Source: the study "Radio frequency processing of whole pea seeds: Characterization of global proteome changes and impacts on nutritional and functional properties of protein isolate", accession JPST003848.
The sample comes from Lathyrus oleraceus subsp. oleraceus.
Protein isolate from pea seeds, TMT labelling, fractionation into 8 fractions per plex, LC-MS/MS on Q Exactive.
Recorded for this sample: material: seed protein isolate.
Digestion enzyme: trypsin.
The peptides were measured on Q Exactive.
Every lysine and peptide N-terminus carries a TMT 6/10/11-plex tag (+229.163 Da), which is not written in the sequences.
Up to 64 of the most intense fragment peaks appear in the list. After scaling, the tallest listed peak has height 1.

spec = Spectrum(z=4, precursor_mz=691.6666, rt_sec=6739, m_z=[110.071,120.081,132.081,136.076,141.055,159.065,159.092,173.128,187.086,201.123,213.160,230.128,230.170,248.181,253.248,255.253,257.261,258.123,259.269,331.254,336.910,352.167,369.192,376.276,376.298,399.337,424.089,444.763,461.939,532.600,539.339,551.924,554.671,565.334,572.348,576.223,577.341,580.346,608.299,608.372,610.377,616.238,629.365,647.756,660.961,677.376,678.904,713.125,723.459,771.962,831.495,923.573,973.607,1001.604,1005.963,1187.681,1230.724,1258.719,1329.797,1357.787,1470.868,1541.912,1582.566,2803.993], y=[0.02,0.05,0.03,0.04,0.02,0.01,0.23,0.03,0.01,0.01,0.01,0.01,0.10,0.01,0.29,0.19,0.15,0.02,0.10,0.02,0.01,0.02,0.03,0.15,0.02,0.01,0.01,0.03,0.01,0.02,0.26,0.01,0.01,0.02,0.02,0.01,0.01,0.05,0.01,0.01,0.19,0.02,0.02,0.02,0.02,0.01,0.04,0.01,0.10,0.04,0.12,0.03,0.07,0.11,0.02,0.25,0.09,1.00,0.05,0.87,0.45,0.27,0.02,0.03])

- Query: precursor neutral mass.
  The calculation (m/z − 1.00728) × 4 returns 2762.637 Da.

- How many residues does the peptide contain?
  Its length is 18 residues.

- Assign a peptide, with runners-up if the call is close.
  EKDGIWAVLAWLSILAYK (prob. 0.99)

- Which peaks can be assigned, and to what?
  Imm-Y = 136.076, Imm-W = 159.092, internal-LS-CO = 173.128, internal-LS = 201.123, internal-VL = 213.160, internal-WA-CO = 230.128, intact tag = 230.170, internal-WA = 258.123, y1 = 376.276, b4 2+ = 444.763, y2 = 539.339, y3 = 610.377, y4 = 723.459, b3 = 831.495, y6 = 923.573, a5 = 973.607, b5 = 1001.604, b6 = 1187.681, a7 = 1230.724, b7 = 1258.719, a8 = 1329.797, b8 = 1357.787, b9 = 1470.868, b10 = 1541.912

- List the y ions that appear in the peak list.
  y1, y2, y3, y4 and y6.